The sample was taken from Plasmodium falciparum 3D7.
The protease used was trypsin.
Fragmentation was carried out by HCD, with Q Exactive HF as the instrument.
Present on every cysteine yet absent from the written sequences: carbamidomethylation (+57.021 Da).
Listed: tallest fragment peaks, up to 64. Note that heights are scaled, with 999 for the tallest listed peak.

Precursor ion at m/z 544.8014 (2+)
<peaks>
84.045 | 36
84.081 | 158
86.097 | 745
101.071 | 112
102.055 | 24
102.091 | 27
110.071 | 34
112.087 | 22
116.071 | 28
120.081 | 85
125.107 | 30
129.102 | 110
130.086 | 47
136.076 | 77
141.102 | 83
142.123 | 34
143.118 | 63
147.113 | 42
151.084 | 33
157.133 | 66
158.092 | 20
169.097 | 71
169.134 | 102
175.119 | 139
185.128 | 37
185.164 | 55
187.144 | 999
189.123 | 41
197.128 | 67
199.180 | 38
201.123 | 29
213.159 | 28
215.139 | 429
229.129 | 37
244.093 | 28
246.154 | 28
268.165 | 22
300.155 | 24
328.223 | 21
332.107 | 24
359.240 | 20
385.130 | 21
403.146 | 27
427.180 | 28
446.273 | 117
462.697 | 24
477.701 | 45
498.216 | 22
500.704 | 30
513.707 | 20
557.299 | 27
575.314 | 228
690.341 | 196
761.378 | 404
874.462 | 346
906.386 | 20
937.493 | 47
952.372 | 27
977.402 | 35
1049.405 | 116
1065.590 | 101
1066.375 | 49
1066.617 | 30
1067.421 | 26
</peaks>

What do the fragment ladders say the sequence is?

For precursor m/z 544.8014 and charge 2+: neutral mass 1087.588 Da.

Stepping through the y ions from the C-terminus, beginning from water plus a proton (19.018):
y1 175.119: +156.101 = R
y2 246.154: +71.035 = A
y3 359.240: +113.086 = L/I
y4 446.273: +87.033 = S
y5 575.314: +129.041 = E
y6 690.341: +115.027 = D
y7 761.378: +71.037 = A
y8 874.462: +113.084 = L/I
From the final y ion to the whole peptide (MH+): 214.13 = a gap consistent with L/I + T

The b ladder begins at 1.007 (a proton) and is read from the N-terminus:
b2 215.139: +214.132 = a gap consistent with L/I + T
b3 328.223: +113.084 = L/I

From these steps alone: [214.132]LADESLAR. Leu and Ile weigh the same, so both are written L.

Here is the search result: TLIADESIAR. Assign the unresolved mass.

214.132 Da is TL, whose residues add up to 214.132.
Its calculated mass is 1087.587 Da, and the precursor gives 1087.588.

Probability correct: 99%
Peaks accounted for:
- 175.119: y1
- 246.154: y2
- 359.240: y3
- 446.273: y4
- 575.314: y5
- 690.341: y6
- 761.378: y7
- 874.462: y8
- 215.139: b2
- 328.223: b3
- 158.092: y1-NH3
- 229.129: y2-NH3
- 557.299: y5-H2O
- 197.128: b2-H2O
- 187.144: a2
- 157.133: IA-CO internal
- 185.128: IA internal
- 201.123: SI internal
- 300.155: IAD internal
- 332.107: DES internal
- 403.146: ADES internal
- 84.045: E-H2O immonium
- 86.097: L/I immonium
- 102.055: E immonium
- 112.087: R-NH3 immonium